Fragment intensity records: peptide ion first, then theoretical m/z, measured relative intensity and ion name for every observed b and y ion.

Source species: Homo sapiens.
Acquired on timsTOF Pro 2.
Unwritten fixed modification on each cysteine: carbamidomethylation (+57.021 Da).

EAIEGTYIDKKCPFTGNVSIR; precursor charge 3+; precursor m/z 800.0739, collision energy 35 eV
peak_mz: 899.47, h: 100.0, ion: y15++
peak_mz: 826.90, h: 87.0, ion: b14++
peak_mz: 893.48, h: 77.9, ion: y8
peak_mz: 575.79, h: 75.3, ion: y10++
peak_mz: 1056.01, h: 71.4, ion: b19++
peak_mz: 978.50, h: 63.6, ion: y17++
peak_mz: 704.84, h: 61.0, ion: b12++
peak_mz: 949.99, h: 57.1, ion: y16++
peak_mz: 500.24, h: 52.0, ion: b5
peak_mz: 373.71, h: 50.6, ion: y7++
peak_mz: 817.94, h: 49.3, ion: y14++
peak_mz: 703.88, h: 48.0, ion: y12++
peak_mz: 990.54, h: 44.2, ion: y9
peak_mz: 877.43, h: 39.0, ion: b8
peak_mz: 1043.03, h: 33.8, ion: y18++
peak_mz: 1150.57, h: 32.5, ion: y10
peak_mz: 495.77, h: 29.9, ion: y9++
peak_mz: 314.17, h: 27.3, ion: b3
peak_mz: 588.35, h: 27.3, ion: y5
peak_mz: 601.28, h: 16.9, ion: b6
peak_mz: 645.37, h: 16.9, ion: y6
peak_mz: 746.42, h: 14.3, ion: y7
peak_mz: 443.21, h: 13.0, ion: b4
peak_mz: 1112.55, h: 13.0, ion: b20++

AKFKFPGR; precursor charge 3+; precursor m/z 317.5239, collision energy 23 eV
peak_mz: 329.19, h: 100.0, ion: y3
peak_mz: 347.21, h: 17.2, ion: b3
peak_mz: 751.42, h: 8.2, ion: y6
peak_mz: 604.36, h: 7.5, ion: y5
peak_mz: 476.26, h: 5.2, ion: y4

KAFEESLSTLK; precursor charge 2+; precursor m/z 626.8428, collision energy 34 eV
peak_mz: 777.44, h: 100.0, ion: y7
peak_mz: 1124.58, h: 79.0, ion: y10
peak_mz: 648.39, h: 71.0, ion: y6
peak_mz: 476.25, h: 69.7, ion: b4
peak_mz: 448.28, h: 68.4, ion: y4
peak_mz: 1053.55, h: 57.9, ion: y9
peak_mz: 347.21, h: 56.6, ion: b3
peak_mz: 692.32, h: 50.0, ion: b6
peak_mz: 561.36, h: 48.7, ion: y5
peak_mz: 1106.57, h: 48.7, ion: b10
peak_mz: 892.44, h: 42.1, ion: b8
peak_mz: 260.20, h: 39.5, ion: y2
peak_mz: 805.41, h: 38.2, ion: b7
peak_mz: 906.48, h: 36.8, ion: y8
peak_mz: 605.29, h: 30.3, ion: b5
peak_mz: 361.24, h: 26.3, ion: y3
peak_mz: 993.49, h: 15.8, ion: b9

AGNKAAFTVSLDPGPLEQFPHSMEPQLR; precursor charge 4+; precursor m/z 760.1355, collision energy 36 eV
peak_mz: 883.44, h: 100.0, ion: y15++
peak_mz: 685.34, h: 98.8, ion: y11++
peak_mz: 474.25, h: 90.4, ion: b10++
peak_mz: 931.96, h: 71.1, ion: y16++
peak_mz: 761.39, h: 66.3, ion: b8
peak_mz: 1094.54, h: 66.3, ion: y9
peak_mz: 749.86, h: 61.4, ion: y12++
peak_mz: 288.20, h: 59.0, ion: y2
peak_mz: 513.31, h: 59.0, ion: y4
peak_mz: 442.24, h: 55.4, ion: b5
peak_mz: 773.40, h: 55.4, ion: y6
peak_mz: 430.73, h: 54.2, ion: b9++
peak_mz: 854.93, h: 54.2, ion: y14++
peak_mz: 1175.61, h: 47.0, ion: b12
peak_mz: 381.20, h: 42.2, ion: b8++
peak_mz: 806.40, h: 42.2, ion: y13++
peak_mz: 947.49, h: 42.2, ion: b10
peak_mz: 513.28, h: 41.0, ion: b6
peak_mz: 547.77, h: 33.7, ion: y9++
peak_mz: 1089.55, h: 33.7, ion: b21++
peak_mz: 621.31, h: 32.5, ion: y10++
peak_mz: 642.36, h: 31.3, ion: y5
peak_mz: 660.35, h: 28.9, ion: b7
peak_mz: 371.20, h: 27.7, ion: b4
peak_mz: 860.43, h: 26.5, ion: y7
peak_mz: 972.50, h: 26.5, ion: b19++
peak_mz: 770.41, h: 14.5, ion: b16++
peak_mz: 989.48, h: 13.3, ion: y17++
peak_mz: 257.16, h: 12.0, ion: y4++
peak_mz: 834.93, h: 12.0, ion: b17++
peak_mz: 860.46, h: 12.0, ion: b9
peak_mz: 1060.58, h: 12.0, ion: b11

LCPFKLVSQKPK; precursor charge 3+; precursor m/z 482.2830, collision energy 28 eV
peak_mz: 464.30, h: 100.0, ion: y8++
peak_mz: 646.34, h: 92.1, ion: b5
peak_mz: 666.38, h: 77.6, ion: y11++
peak_mz: 587.35, h: 73.7, ion: y5
peak_mz: 372.26, h: 65.8, ion: y3
peak_mz: 686.42, h: 63.1, ion: y6
peak_mz: 244.17, h: 61.9, ion: y2
peak_mz: 586.36, h: 61.9, ion: y10++
peak_mz: 371.17, h: 57.9, ion: b3
peak_mz: 927.60, h: 50.0, ion: y8
peak_mz: 274.12, h: 30.3, ion: b2
peak_mz: 799.50, h: 30.3, ion: y7
peak_mz: 945.52, h: 29.0, ion: b8
peak_mz: 1073.58, h: 17.1, ion: b9
peak_mz: 537.84, h: 14.5, ion: y9++
peak_mz: 1074.67, h: 14.5, ion: y9

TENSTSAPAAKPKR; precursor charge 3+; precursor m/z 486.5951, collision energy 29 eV
peak_mz: 767.49, h: 100.0, ion: y7
peak_mz: 384.25, h: 77.2, ion: y7++
peak_mz: 557.32, h: 69.9, ion: y11++
peak_mz: 513.81, h: 61.8, ion: y10++
peak_mz: 400.27, h: 56.9, ion: y3
peak_mz: 925.56, h: 50.4, ion: y9
peak_mz: 599.40, h: 44.7, ion: y5
peak_mz: 463.28, h: 43.9, ion: y9++
peak_mz: 670.44, h: 40.6, ion: y6
peak_mz: 419.77, h: 34.2, ion: y8++
peak_mz: 614.34, h: 26.0, ion: y12++
peak_mz: 528.36, h: 24.4, ion: y4
peak_mz: 678.87, h: 17.1, ion: y13++
peak_mz: 838.53, h: 17.1, ion: y8
peak_mz: 642.33, h: 10.6, ion: b13++
peak_mz: 1026.61, h: 8.9, ion: y10
peak_mz: 231.10, h: 8.1, ion: b2